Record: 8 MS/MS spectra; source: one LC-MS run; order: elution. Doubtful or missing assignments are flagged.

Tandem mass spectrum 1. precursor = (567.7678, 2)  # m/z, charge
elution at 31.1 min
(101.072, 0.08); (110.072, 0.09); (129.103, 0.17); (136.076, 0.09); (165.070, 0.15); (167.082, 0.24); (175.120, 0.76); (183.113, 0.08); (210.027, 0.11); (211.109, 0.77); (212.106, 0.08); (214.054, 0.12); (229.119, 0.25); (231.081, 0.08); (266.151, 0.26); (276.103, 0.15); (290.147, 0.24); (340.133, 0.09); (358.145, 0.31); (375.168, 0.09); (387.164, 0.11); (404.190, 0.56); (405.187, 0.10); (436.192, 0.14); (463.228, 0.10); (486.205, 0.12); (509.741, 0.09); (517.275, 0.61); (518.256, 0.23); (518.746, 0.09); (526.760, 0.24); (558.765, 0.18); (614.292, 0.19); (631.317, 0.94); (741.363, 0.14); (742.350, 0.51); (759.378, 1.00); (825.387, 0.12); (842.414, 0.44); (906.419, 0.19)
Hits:
1) [Formyl]-VTM[Oxidation]QNLNDR (0.90)
Formula: C44H75N15O18S
Backbone bonds with an ion: 7 of 8
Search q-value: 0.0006
Order not fixed by the main ion series: V1-T2
Ions assigned:
y1: 175.120
y2: 290.147
y3: 404.190
y4: 517.275
y5: 631.317
y6: 759.378
y7: 906.419
b2: 229.119
y3-NH3: 387.164
y5-NH3: 614.292
y6-H2O: 741.363
y6-NH3: 742.350
y7-CH4SO: 842.414
b2-H2O: 211.109
b3-H2O: 358.145
b4-H2O: 486.205
prec-H2O 2+: 558.765
int M[Oxidation]Q: 276.103
imm. Q: 101.072

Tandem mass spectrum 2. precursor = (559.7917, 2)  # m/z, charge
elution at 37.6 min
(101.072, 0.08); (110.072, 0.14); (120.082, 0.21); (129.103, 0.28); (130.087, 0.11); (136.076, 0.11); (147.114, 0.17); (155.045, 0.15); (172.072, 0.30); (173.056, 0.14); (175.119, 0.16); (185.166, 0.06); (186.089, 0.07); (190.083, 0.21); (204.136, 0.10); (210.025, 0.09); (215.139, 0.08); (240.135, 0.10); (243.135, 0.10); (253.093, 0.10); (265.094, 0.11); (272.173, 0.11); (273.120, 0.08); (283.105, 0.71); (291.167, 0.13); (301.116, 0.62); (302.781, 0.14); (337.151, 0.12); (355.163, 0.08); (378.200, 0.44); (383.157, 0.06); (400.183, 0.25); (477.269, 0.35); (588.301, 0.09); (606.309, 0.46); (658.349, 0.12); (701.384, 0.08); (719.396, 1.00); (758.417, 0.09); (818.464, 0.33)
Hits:
1) [Formyl]-SGQVLEVSGSK (0.85)
Formula: C46H79N13O19
Backbone bonds with an ion: 8 of 10
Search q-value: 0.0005
Order not fixed by the main ion series: S1-G2, G9-S10
Ions assigned:
y1: 147.114
y3: 291.167
y4: 378.200
y5: 477.269
y6: 606.309
y7: 719.396
y8: 818.464
b2: 173.056
b3: 301.116
b4: 400.183
y1-H2O: 129.103
y1-NH3: 130.087
y6-H2O: 588.301
y7-H2O: 701.384
b2-H2O: 155.045
b3-H2O: 283.105
b4-NH3: 383.157
a3: 273.120
int GQ: 186.089
int LE-CO: 215.139
int LE: 243.135
imm. Q: 101.072

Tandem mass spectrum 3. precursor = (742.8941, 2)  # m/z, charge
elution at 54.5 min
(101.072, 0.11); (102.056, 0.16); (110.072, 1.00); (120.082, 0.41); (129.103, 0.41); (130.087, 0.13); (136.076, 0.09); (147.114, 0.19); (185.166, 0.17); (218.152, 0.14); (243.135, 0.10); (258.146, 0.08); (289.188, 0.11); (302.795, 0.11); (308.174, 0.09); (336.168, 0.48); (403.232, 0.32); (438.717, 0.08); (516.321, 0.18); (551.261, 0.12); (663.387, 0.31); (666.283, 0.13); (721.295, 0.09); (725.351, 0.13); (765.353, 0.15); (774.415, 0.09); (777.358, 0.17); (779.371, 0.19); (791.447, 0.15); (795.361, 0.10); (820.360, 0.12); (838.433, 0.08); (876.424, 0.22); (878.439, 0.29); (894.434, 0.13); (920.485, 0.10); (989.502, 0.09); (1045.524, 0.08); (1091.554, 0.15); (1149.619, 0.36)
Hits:
1) [Formyl]-GIHPTIISESFQK (0.35)
Ions assigned:
y1: 147.114
y6: 725.351
y7: 838.433
y10: 1149.619
b3: 336.168
y1-H2O: 129.103
y1-NH3: 130.087
y2-NH3: 258.146
a3: 308.174
imm. Q: 101.072
imm. E: 102.056
imm. H: 110.072
imm. F: 120.082

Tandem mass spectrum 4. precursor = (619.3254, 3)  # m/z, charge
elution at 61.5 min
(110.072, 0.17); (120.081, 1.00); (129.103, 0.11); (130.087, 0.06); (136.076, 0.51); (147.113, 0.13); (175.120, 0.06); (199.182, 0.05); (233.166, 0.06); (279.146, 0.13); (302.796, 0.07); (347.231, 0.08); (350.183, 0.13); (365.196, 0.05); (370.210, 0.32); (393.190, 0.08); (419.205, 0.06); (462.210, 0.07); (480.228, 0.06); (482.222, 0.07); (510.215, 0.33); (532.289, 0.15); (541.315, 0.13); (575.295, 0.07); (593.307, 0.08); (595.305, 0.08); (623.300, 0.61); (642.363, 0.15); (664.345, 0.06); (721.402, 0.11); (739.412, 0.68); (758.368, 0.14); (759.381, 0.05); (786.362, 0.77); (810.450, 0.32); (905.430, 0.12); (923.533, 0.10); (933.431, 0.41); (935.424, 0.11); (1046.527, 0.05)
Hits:
1) [Formyl]-IHAC[Carbamidomethyl]LYFIAPTGHSLK (0.90)
Formula: C86H130N22O22S
Backbone bonds with an ion: 12 of 15
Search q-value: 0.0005
Order not fixed by the main ion series: I1-H2, G12-H13, S14-L15
Ions assigned:
y1: 147.113
y3: 347.231
y5: 541.315
y6: 642.363
y7: 739.412
y7 2+: 370.210
y8: 810.450
y9: 923.533
b2: 279.146
b3: 350.183
b4: 510.215
b5: 623.300
b6: 786.362
b7: 933.431
y1-H2O: 129.103
y1-NH3: 130.087
y7-H2O: 721.402
a4: 482.222
a5: 595.305
a6: 758.368
int PTGH: 393.190
int PTGHSL: 593.307
imm. H: 110.072
imm. F: 120.081
imm. Y: 136.076

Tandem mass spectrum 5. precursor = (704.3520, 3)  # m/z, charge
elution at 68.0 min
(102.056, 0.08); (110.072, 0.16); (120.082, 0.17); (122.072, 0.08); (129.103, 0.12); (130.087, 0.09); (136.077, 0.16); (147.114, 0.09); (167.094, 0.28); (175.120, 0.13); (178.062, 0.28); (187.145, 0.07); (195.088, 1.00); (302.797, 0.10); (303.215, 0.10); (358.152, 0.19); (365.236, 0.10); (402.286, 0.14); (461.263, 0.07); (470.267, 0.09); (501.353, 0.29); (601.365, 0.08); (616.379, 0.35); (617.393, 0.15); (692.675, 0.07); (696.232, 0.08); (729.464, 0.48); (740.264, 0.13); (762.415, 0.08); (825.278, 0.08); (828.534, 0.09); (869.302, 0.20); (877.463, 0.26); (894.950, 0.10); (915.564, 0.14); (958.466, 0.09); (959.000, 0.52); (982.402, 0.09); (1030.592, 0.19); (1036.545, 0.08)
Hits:
1) GHYTEGAELVDSVLDVVRK plus an aluminium ion in place of three protons (+23.958 Da), site not determined (0.90)
Ions assigned:
y1: 147.114
y2: 303.215
y3: 402.286
y4: 501.353
y5: 616.379
y6: 729.464
y6 2+: 365.236
y7: 828.534
y8: 915.564
y9: 1030.592
b2: 195.088
b3: 358.152
b8: 869.302
y1-H2O: 129.103
y1-NH3: 130.087
a2: 167.094
imm. E: 102.056
imm. H: 110.072
imm. Y: 136.077

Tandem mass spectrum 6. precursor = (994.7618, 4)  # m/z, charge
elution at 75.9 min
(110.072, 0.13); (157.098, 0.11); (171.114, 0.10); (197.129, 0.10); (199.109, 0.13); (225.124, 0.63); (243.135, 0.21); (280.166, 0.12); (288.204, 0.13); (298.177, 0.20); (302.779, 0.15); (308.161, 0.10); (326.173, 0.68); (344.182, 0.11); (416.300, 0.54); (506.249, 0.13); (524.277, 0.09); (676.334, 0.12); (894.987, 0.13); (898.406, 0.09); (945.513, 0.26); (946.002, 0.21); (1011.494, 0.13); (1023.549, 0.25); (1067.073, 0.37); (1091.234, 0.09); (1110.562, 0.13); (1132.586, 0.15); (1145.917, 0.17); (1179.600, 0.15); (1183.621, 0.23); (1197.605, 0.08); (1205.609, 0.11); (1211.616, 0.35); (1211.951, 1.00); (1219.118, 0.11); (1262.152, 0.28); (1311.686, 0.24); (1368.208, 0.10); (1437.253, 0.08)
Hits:
1) [Formyl]-LTTPTYGDLNHLVSATMSGVTTC[Carbamidomethyl]LRFPGQLNADLRK (0.40)
Ions assigned:
y3: 416.300
y15 2+: 894.987
y16 2+: 945.513
y18 2+: 1023.549
y19 2+: 1067.073
y20 2+: 1132.586
y23 2+: 1262.152
y24 2+: 1311.686
y25 2+: 1368.208
y30 3+: 1091.234
y33 3+: 1211.616
b2: 243.135
b3: 344.182
b2-H2O: 225.124
b3-H2O: 326.173
b5-H2O: 524.277
int GV: 157.098
int TP-CO: 171.114
int TP: 199.109
imm. H: 110.072
y33 3+ M+1: 1211.951

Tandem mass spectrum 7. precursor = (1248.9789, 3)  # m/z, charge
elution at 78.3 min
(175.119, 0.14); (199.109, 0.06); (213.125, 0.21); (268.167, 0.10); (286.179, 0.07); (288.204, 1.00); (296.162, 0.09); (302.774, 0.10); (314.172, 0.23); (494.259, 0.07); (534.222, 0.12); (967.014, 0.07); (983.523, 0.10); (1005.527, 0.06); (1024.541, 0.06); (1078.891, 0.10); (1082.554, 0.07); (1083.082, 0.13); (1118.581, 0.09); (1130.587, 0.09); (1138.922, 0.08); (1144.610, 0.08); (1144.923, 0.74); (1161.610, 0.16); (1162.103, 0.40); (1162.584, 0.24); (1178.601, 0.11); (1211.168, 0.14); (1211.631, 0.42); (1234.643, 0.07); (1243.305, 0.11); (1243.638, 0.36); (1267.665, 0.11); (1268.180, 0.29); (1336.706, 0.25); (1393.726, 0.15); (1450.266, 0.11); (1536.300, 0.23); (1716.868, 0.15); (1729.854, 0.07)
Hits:
1) [Formyl]-LATPTYGDLNHLVSATMSGVTTSLRFPGQLNADLR (0.35)
Ions assigned:
y1: 175.119
y2: 288.204
y9: 983.523
y10: 1130.587
y20 2+: 1082.554
y22 2+: 1161.610
y24 2+: 1267.665
b2: 213.125
b3: 314.172
b3-H2O: 296.162
b5-H2O: 494.259
a3: 286.179
prec-NH3 3+: 1243.305
int PTYGD: 534.222
y22 2+ M+1: 1162.103
prec-NH3 3+ M+1: 1243.638

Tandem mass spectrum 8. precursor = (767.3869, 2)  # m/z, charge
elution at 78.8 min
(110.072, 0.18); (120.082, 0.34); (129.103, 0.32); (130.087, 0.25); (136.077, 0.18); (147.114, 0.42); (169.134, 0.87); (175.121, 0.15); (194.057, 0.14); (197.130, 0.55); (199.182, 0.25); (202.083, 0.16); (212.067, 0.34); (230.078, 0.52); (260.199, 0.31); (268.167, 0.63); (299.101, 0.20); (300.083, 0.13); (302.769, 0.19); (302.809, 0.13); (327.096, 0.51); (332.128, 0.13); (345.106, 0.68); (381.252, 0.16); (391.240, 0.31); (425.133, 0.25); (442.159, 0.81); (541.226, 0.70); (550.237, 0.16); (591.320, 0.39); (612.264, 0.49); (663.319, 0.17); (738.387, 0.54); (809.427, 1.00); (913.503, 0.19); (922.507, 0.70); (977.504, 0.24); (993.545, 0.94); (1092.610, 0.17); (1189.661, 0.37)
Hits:
1) [Formyl]-SNDPVALAFAEMLK (0.90)
Formula: C68H108N16O22S
Backbone bonds with an ion: 11 of 13
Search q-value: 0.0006
Order not fixed by the main ion series: S1-N2, A10-E11
Ions assigned:
y1: 147.114
y2: 260.199
y3: 391.240
y5: 591.320
y6: 738.387
y7: 809.427
y8: 922.507
y9: 993.545
y10: 1092.610
y11: 1189.661
b2: 230.078
b3: 345.106
b4: 442.159
b5: 541.226
b6: 612.264
y1-H2O: 129.103
y1-NH3: 130.087
b2-H2O: 212.067
b3-H2O: 327.096
b4-NH3: 425.133
a2: 202.083
int PV-CO: 169.134
int PV: 197.130
int PVA: 268.167
int AEM: 332.128
int PVAL: 381.252
imm. F: 120.082

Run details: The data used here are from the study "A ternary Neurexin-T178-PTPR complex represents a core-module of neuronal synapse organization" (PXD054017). The study's record names Mus musculus and Rattus norvegicus. Protease for the digest: trypsin. The peptide ions were fragmented by HCD.